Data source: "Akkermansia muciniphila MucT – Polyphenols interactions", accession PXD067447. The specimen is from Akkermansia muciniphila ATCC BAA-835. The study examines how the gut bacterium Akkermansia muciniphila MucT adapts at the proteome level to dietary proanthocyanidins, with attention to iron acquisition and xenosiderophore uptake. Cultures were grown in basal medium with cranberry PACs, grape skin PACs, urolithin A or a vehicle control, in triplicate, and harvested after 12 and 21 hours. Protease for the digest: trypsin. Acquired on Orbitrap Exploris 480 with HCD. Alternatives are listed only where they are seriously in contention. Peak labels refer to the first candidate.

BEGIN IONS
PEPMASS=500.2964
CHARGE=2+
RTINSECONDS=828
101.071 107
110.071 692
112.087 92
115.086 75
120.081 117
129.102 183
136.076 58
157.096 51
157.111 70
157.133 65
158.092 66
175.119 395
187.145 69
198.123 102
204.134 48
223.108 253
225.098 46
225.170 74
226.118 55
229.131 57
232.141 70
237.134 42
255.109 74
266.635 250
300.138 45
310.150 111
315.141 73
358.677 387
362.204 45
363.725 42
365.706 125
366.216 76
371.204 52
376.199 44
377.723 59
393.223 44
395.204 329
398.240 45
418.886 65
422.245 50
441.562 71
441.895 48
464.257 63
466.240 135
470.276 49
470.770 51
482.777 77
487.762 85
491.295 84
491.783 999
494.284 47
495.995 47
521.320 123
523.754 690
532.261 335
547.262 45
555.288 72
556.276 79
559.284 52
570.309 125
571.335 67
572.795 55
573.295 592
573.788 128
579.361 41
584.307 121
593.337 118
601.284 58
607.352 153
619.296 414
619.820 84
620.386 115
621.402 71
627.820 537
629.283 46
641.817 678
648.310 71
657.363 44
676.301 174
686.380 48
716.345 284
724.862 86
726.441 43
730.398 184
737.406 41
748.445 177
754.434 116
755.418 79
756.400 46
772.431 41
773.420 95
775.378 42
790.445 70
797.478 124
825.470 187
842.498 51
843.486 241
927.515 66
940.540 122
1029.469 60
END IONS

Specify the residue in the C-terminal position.
R = arginine.

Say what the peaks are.
m/z 110.07: Imm-H
m/z 112.09: Imm-R-NH3
m/z 120.08: Imm-F
m/z 158.09: y1-NH3
m/z 175.12: y1
m/z 229.13: y2-NH3
m/z 365.71: y6++
m/z 376.20: y3-NH3
m/z 377.72: b6++
m/z 393.22: y3
m/z 422.25: y7++
m/z 491.30: parent-H2O++
m/z 491.78: parent-NH3++
m/z 494.28: b4
m/z 593.34: y5
m/z 726.44: a6
m/z 730.40: y6
m/z 737.41: b6-NH3
m/z 754.43: b6
m/z 797.48: a7
m/z 825.47: b7
m/z 843.49: y7

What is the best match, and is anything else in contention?
RIHSLFAR (confidence 99%)
Probable second peptide in the scan: DRAGFEVRDVHPSHYGR (4+, m/z 500.25): y2 232.14, y3 395.20, y4 532.26, b5 547.26, y5 619.30, b6 676.30, y6 716.35, b7 775.38